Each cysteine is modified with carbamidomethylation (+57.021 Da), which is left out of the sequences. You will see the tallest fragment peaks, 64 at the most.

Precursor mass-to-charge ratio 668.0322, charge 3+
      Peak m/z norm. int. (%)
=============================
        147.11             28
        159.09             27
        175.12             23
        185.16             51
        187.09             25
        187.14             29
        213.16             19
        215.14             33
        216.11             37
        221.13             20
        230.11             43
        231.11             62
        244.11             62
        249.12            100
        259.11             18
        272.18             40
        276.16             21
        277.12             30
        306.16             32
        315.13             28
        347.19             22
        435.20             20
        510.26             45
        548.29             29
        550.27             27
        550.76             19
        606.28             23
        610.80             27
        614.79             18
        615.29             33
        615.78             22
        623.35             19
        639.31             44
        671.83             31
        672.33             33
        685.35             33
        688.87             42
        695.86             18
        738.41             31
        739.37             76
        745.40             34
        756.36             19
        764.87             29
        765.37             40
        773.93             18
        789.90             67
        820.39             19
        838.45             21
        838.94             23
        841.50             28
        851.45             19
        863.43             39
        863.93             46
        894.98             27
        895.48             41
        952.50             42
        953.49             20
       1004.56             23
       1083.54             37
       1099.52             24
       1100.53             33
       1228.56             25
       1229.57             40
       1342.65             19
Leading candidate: VLNEAVGALMYHTITLTR - good
Modified residues: none | Molecular formula: C89H148N24O26S | Precursor mass error: +1.5 ppm | Matched intensity: 17% | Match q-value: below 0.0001 | Protein: C-terminal binding protein 1 (CTBP1, A0A3Q1M504) | Protein positions: 66-83 | Organism: Bos taurus | Precursor neutral mass: 2001.075 Da | Residues the ladder does not order: V1-L2, G7-M10, H12-T17
Peak assignments: {"y(1)": 175.12, "y(7)": 841.50, "y(8)": 1004.56, "y(12) 2+": 688.87, "y(13) 2+": 738.41, "y(14) 2+": 773.93, "y(15) 2+": 838.45, "y(16) 2+": 895.48, "b(2)": 213.16, "b(5)-NH3": 510.26, "a(2)": 185.16}
Probably co-isolated: GWTQWIEGDELHLEMR, charge 3, m/z 667.32; its peaks: b(2) 244.11, y(2) 306.16, y(3) 435.20, y(4) 548.29, y(5) 685.35, y(9) 1099.52, y(10) 1228.56

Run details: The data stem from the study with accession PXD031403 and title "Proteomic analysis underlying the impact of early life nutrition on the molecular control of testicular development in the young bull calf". This sample is of Bos taurus origin. Sample details: material: testes parenchyma. The proteins had been digested by trypsin. Precursors were fragmented using HCD; instrument: Q Exactive.